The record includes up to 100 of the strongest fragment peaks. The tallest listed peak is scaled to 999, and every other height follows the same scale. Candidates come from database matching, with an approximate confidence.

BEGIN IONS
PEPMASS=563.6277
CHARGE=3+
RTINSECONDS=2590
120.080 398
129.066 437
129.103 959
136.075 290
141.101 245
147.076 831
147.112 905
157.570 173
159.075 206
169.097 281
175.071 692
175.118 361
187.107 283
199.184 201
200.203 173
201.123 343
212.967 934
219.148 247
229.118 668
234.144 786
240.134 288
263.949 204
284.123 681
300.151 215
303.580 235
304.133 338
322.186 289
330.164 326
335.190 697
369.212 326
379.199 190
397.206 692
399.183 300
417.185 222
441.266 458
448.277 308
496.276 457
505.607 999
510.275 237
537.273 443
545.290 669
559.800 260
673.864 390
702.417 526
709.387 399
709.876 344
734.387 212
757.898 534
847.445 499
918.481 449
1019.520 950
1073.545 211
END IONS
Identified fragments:
y14(3+): 505.607
y1-18: 129.103
y9: 1019.520
y1: 147.112
a2: 147.076
b2: 175.071
PADL internal: 397.206
PAD internal: 284.123
y14(2+): 757.898
y7: 847.445
PADLV internal: 496.276
y8: 918.481
y13(2+): 709.387
y12(2+): 673.864
y10(2+): 559.800
y9(2+): 510.275
ADL internal: 300.151
Top candidate: SSPADLVTATDQKVEK
How sure: near certain
Mods: none | Calculated mass: 1687.8628 Da | Error: -0.9 ppm | Backbone bonds with an ion: 8 of 15 | Protein: Inositol monophosphatase 1 (IMPA1, P20456) | Position in protein: 37-52 | Taxon: Bos taurus | Residues the ladder does not order: D5-L6, T10-E15

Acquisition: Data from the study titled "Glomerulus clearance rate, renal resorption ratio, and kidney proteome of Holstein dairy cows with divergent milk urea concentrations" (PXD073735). Species of origin: Bos taurus. Recorded for this sample: strain: German Holstein; material: kidney cortex and medulla; medium: total mixed ration, 15% crude protein. Digestion: trypsin. Spectrometer: Q Exactive HF.